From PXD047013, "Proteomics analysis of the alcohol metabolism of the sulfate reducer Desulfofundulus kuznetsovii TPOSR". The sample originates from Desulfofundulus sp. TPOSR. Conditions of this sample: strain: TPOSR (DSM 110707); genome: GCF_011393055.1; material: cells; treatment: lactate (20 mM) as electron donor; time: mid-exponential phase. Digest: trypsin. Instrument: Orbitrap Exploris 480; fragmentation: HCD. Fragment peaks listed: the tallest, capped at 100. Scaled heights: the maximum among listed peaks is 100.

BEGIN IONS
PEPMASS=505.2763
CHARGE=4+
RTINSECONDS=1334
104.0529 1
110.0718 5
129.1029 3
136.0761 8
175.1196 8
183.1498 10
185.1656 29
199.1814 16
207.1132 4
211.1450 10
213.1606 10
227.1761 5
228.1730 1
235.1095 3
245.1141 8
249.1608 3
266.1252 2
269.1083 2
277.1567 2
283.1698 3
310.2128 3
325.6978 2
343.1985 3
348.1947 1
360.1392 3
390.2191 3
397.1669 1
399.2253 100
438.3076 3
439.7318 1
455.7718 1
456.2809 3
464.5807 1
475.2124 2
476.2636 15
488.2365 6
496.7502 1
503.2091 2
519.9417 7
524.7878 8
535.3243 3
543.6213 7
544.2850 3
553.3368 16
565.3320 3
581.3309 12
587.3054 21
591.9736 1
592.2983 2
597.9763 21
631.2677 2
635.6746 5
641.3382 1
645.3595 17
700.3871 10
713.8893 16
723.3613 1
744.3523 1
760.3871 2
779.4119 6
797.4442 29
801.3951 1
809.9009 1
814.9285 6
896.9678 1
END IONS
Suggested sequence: ILYAMHQLGLTPDRPHR
Confidence: 0.99
Modifications: none
Explained intensity: 36%
Cleavages seen: 11 of 16
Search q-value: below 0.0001
Source protein: DNA gyrase subunit A (gyrA, A0A1M6D0Y0)
Order not shown by the fragments: G9-L10, T11-D13, R14-H16
Annotation: [(104.05, "immonium M"), (110.07, "immonium H"), (136.08, "immonium Y"), (175.12, "y1"), (199.18, "a2"), (227.18, "b2"), (283.17, "y4^2"), (348.19, "LYA internal"), (397.17, "MHQ internal"), (439.73, "y7^2"), (476.26, "y12^3"), (503.21, "YAMH internal"), (519.94, "y13^3"), (524.79, "y9^2"), (543.62, "y14^3"), (565.33, "y4"), (581.33, "y10^2"), (597.98, "y15^3"), (635.67, "y16^3"), (645.36, "y11^2"), (713.89, "y12^2"), (760.39, "y6-NH3"), (779.41, "y13^2"), (814.93, "y14^2")]